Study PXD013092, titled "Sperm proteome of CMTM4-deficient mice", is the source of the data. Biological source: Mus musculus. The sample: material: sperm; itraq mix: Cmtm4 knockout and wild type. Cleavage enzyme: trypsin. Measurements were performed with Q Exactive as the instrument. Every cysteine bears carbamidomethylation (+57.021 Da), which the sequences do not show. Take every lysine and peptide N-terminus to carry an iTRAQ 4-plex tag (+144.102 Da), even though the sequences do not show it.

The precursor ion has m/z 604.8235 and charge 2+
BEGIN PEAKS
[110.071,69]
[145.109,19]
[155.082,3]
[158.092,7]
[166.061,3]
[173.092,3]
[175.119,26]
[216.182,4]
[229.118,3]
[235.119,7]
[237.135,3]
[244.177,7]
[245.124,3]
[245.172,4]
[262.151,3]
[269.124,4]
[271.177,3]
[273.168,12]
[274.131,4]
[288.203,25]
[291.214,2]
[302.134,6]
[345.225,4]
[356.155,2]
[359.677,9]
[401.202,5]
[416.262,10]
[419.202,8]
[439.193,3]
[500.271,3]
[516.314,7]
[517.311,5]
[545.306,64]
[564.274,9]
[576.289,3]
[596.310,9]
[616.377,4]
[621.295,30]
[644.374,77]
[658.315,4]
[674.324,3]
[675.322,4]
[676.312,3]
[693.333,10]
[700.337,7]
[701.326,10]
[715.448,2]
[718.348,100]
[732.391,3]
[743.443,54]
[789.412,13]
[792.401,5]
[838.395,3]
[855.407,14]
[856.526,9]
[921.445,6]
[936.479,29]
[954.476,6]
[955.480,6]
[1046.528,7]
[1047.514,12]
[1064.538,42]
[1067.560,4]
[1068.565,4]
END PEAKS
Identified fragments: 145.109: whole tag | 158.092: y1-NH3 | 175.119: y1 | 245.172: a1 | 271.177: y2-NH3 | 273.168: b1 | 288.203: y2 | 516.314: y4 | 596.310: precursor-NH3^2 | 675.322: b5-H2O | 676.312: b5-NH3 | 693.333: b5 | 732.391: y6 | 789.412: y7 | 792.401: b6 | 921.445: b7 | 936.479: y8
Likeliest peptide: QFGSEVELR
Confidence: almost certain
Alternative assignments: none
Mods: only the fixed ones
Theoretical neutral mass: 1207.6319 Da
Precursor mass error: +0.5 ppm
Explained intensity: 22%
Bonds covered: 7 of 8
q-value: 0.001
From protein: Angiotensin-converting enzyme (Ace, P09470)
Residues: 1302-1310
Organism: Mus musculus
Specificity: one end was not made by the enzyme
Order taken from the database: S4-E5